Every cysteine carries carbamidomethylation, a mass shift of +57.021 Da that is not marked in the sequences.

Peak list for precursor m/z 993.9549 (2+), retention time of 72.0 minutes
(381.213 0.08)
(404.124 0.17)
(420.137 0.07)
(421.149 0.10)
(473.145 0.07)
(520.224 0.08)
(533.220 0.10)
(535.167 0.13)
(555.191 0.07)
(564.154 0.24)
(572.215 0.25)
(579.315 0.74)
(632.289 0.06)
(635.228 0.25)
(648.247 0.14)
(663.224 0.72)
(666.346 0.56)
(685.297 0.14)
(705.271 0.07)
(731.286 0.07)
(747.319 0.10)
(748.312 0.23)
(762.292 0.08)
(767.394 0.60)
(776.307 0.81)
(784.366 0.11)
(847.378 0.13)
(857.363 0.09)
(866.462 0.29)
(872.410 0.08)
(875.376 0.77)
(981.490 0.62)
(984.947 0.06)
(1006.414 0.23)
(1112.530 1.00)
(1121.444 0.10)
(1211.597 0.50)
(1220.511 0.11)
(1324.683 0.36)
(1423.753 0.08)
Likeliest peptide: GADCCVLVMDVTSPTSFK
Confidence: 99%
Modified residues: only the fixed ones | Calculated mass: 1985.8897 Da | Mass error: +2.8 ppm | Intensity explained: 87% | Measured neutral mass: 1985.895 Da
Ions assigned: y3 = 381.213, b4 = 404.124, int CCV = 420.137, int CCVL = 533.220, int DCCV = 535.167, b5 = 564.154, y5 = 579.315, a6 = 635.228, b6 = 663.224, y6 = 666.346, a7 = 748.312, y7 = 767.394, b7 = 776.307, a8 = 847.378, b8-18 = 857.363, y8 = 866.462, y15^2+ = 872.410, b8 = 875.376, y9 = 981.490, precursor-18^2+ = 984.947, b9 = 1006.414, y10 = 1112.530, b10 = 1121.444, y11 = 1211.597, b11 = 1220.511, y12 = 1324.683, y13 = 1423.753

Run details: Source organism: Adineta vaga. The sample: material: whole animal soluble protein extract. Protease for the digest: trypsin. For these measurements the instrument was timsTOF Pro.